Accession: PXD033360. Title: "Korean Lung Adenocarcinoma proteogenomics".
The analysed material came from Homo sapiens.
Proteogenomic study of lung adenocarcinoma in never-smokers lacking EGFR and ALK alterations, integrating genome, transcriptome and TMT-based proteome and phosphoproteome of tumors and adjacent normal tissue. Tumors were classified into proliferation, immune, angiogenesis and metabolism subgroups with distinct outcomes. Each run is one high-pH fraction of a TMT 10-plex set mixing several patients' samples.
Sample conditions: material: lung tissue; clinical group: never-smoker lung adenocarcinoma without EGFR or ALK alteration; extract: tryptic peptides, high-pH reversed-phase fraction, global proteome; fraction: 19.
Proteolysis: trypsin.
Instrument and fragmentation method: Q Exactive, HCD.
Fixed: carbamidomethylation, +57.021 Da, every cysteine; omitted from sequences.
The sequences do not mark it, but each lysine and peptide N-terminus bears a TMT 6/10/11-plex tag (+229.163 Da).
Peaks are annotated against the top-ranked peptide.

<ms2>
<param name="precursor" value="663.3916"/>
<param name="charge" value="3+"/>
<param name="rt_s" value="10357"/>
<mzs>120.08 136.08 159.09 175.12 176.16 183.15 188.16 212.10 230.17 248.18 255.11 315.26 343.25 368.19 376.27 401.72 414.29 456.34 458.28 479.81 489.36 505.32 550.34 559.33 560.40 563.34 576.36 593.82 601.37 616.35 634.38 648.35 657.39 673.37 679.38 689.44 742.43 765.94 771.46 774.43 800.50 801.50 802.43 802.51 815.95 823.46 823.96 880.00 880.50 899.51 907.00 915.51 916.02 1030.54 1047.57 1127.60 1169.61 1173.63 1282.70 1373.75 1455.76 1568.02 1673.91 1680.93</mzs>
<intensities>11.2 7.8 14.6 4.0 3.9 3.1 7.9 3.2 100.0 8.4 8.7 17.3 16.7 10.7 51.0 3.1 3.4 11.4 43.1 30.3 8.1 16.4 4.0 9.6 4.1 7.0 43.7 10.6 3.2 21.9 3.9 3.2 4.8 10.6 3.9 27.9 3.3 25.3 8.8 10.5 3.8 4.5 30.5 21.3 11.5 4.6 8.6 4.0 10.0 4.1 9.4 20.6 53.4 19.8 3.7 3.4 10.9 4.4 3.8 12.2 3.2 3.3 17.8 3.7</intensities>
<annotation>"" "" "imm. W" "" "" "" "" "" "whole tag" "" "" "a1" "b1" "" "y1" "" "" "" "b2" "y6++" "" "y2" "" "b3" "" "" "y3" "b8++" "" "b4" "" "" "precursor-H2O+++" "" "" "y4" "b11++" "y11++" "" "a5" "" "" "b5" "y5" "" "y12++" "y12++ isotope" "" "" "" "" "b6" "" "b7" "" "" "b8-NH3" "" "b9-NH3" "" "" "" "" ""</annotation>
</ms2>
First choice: IDTGWLDRLIAEK - 99%
Modified residues: only the fixed ones; Molecular formula: C85[13C]8H152N20[15N]2O25; Calculated mass: 1987.1508 Da; Mass error: +1.1 ppm; Explained intensity: 66%; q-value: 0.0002; Protein's organism: Homo sapiens; Measured neutral mass: 1987.153 Da